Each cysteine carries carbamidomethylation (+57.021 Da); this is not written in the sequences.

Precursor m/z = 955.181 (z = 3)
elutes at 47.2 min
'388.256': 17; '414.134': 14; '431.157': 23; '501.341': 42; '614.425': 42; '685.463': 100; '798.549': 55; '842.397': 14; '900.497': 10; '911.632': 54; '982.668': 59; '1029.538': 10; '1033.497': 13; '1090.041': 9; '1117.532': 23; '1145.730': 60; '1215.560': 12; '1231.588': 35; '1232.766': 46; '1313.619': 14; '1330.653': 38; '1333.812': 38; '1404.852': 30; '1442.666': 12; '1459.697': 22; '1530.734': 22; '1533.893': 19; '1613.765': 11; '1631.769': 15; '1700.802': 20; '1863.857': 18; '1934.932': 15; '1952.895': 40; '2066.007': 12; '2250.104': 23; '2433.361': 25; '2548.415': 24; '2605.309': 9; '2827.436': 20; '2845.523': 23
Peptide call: WEDPGKQLYNVEATSYALLALLQLK
Conf.: 99%
Molecular formula: C133H207N31O39 | Calculated monoisotopic mass: 2862.5167 Da | Bond coverage: 16 of 24 | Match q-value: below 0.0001 | Source protein: Complement C3 (C3, P01024) | Residues: 1220-1244 | Residues whose order the peaks leave open: W1-E2, P4-Y9, Q23-K25
What each peak is:
388.256 → y3
501.341 → y4
614.425 → y5
685.463 → y6
798.549 → y7
911.632 → y8
982.668 → y9
1145.730 → y10
1232.766 → y11
1333.812 → y12
1404.852 → y13
1533.893 → y14
2433.361 → y22
2548.415 → y23
431.157 → b3
1117.532 → b9
1231.588 → b10
1330.653 → b11
1459.697 → b12
1530.734 → b13
1631.769 → b14
1952.895 → b17
2066.007 → b18
1033.497 → b18²⁺
1090.041 → b19²⁺
2250.104 → b20
1313.619 → b11-NH3
1442.666 → b12-NH3
1613.765 → b14-H2O
1700.802 → b15-H2O
1863.857 → b16-H2O

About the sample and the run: Biological source: Homo sapiens. The protease here was trypsin. Note that the instrument was maXis.